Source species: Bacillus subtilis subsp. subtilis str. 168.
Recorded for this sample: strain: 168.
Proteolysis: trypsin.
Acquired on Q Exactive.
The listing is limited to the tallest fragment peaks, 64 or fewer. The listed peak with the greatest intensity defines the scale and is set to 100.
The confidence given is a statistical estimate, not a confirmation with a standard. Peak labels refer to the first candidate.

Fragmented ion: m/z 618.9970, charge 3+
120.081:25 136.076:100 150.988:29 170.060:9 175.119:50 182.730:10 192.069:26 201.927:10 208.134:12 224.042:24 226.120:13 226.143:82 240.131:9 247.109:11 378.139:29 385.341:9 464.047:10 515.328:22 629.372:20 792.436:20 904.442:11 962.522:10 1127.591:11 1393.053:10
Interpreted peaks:
175.119  y1
515.328  y5
629.372  y6
792.436  y7
904.442  y8-NH3
120.081  immonium F
136.076  immonium Y
Possible sequences: {"FPVQTYVVEYNGALVR": 0.90}
PTMs: none
Chemical formula: C87H131N21O24
Monoisotopic mass: 1853.9676 Da
Mass error: +0.9 ppm
Share of listed intensity explained: 44%
Bonds covered: 4 of 15
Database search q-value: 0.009
Source protein: Transcription-repair-coupling factor (mfd, P37474)
Position in protein: 807-822
Measured neutral mass: 1853.969 Da
Order taken from the database: F1-E9, G12-V15